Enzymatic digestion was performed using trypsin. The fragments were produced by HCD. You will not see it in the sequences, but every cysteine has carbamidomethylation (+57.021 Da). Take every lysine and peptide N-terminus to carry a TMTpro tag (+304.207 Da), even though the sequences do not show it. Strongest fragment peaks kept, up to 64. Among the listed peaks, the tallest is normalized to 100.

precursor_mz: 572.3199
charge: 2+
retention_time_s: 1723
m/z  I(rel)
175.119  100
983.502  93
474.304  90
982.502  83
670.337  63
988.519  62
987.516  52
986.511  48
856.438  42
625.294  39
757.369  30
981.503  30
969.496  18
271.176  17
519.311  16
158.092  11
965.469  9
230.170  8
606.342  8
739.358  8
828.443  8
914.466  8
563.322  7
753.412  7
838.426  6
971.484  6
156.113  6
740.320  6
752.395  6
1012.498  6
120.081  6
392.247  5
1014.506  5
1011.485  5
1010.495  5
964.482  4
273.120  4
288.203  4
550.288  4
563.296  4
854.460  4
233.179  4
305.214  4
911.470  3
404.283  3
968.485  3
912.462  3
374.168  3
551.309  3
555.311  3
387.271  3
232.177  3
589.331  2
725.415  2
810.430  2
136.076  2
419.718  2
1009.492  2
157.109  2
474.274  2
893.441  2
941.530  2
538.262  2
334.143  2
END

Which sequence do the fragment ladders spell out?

The precursor ion at m/z 572.3199 carries charge 2+, so its neutral mass is 1142.625 Da.

y series read C-terminus first; origin at water plus a proton (19.018):
y1 175.119: +156.101 = R
y2 288.203: +113.084 = L/I
y3 387.271: +99.068 = V
y4 474.304: +87.033 = S
y5 589.331: +115.027 = D
y6 752.395: +163.064 = Y
Beyond the last y ion, up to the whole peptide (MH+): 391.24 = S with the terminal +304.21

The b ions, taken from the N-terminus, build up from a proton (1.007):
b1 392.247: +391.240 = S with the terminal +304.21
b2 555.311: +163.064 = Y
b3 670.337: +115.026 = D
b4 757.369: +87.032 = S
b5 856.438: +99.069 = V
The gap from the last b ion to the whole peptide (MH+, less water) is 269.18, which corresponds to a gap that fits L/I + R (order open)

Sequence matched: SYDSVIR (theoretical mass 1142.626 Da). The masses do not tell L from I, so that choice is not read from the ladders.

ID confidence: 99%
Marked peaks: 136.08 [Imm-Y], 157.11 [y1-H2O], 158.09 [y1-NH3], 175.12 [y1], 271.18 [y2-NH3], 288.20 [y2], 305.21 [tag ion], 387.27 [y3], 392.25 [b1], 474.30 [y4], 555.31 [b2], 589.33 [y5], 670.34 [b3], 739.36 [b4-H2O], 752.40 [y6], 757.37 [b4], 828.44 [a5], 838.43 [b5-H2O], 856.44 [b5]